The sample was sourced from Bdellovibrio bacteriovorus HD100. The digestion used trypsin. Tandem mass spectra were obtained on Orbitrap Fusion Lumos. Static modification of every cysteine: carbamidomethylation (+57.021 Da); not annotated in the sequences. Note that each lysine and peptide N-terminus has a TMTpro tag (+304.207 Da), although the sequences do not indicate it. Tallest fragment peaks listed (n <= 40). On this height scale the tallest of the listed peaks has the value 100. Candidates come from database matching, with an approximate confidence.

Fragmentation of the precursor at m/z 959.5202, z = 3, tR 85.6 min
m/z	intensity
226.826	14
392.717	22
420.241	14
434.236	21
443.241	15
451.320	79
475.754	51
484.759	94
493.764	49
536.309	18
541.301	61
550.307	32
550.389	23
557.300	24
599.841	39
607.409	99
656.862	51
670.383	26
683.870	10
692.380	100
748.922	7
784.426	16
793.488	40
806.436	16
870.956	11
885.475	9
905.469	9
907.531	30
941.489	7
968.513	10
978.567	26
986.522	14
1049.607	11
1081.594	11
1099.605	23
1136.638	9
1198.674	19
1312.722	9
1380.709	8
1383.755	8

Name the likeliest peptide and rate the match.
DHINTTIVNAIDESAANWGVK, 99%

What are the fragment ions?
b4 2+ 392.717 | b1 420.241 | b5-H2O 2+ 434.236 | b5 2+ 443.241 | y1 451.320 | b6-H2O 2+ 484.759 | b6 2+ 493.764 | b7-H2O 2+ 541.301 | b7 2+ 550.307 | y2 550.389 | b2 557.300 | b8 2+ 599.841 | y3 607.409 | b9 2+ 656.862 | b3 670.383 | b10-NH3 2+ 683.870 | b10 2+ 692.380 | b11 2+ 748.922 | b4 784.426 | y4 793.488 | b12 2+ 806.436 | b13 2+ 870.956 | b5 885.475 | b14-H2O 2+ 905.469 | y5 907.531 | b6-H2O 968.513 | y6 978.567 | b6 986.522 | y7 1049.607 | b7-H2O 1081.594 | b7 1099.605 | y8 1136.638 | b8 1198.674 | b9 1312.722 | y10 1380.709 | b10 1383.755

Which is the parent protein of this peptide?
Putative membrane protein with protease subunit (Bd2675, Q6MJU3), residues 138 to 158.

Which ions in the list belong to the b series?
b1, b2, b3, b4, b5, b6, b7, b8, b9, b10, b11, b12 and b13.

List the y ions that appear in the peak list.
y1, y2, y3, y4, y5, y6, y7, y8 and y10.